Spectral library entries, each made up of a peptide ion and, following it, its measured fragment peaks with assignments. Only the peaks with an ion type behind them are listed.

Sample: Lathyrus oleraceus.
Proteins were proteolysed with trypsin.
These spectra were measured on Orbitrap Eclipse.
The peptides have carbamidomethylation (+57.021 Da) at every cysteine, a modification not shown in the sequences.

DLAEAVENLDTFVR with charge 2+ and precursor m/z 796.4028
993.500(100) y8+
1092.573(78) y9+
1163.606(64) y10+
201.123(46) a2+
864.462(43) y7+
229.118(35) b2+
272.124(27) internal AEA
522.306(27) y4+
1292.645(25) y11+
201.086(25) internal AE
637.333(21) y5+
300.157(21) b3+
175.119(17) y1+
975.481(17) y8-H2O+
429.199(16) b4+
750.417(16) y6+
500.234(16) b5+
120.081(13) F immonium
173.092(8) internal AE-CO
How sure: 99%